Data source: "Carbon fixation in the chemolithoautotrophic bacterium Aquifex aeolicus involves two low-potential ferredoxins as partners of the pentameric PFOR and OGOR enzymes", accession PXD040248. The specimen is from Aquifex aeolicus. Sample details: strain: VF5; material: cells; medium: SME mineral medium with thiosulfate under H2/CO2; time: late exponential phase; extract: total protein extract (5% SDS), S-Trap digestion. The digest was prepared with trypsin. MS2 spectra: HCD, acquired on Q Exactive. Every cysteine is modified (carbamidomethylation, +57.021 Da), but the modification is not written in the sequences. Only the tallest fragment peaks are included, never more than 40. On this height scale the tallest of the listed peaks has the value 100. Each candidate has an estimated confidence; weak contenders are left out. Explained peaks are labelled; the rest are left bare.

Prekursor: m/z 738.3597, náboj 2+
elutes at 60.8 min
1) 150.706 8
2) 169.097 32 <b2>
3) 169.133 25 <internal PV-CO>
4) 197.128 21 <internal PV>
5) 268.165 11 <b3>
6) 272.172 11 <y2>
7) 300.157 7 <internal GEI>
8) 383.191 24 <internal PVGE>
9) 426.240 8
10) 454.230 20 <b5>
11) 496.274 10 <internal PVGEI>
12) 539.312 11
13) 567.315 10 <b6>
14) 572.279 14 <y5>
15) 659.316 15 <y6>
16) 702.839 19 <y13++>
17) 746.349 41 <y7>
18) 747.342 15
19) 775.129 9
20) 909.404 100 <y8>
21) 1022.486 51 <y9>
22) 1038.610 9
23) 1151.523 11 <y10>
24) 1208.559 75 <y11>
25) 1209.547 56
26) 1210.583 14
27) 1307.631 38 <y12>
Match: APVGEIYSSGENPR (near certain)
Mods: none
Molecular formula: C63H98N18O23
Error: -0.3 ppm
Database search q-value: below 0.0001
Protein match: NADH-quinone oxidoreductase subunit C/D 1 (nuoC1, O66826)
Taxon: Aquifex aeolicus
Neutral mass: 1474.705 Da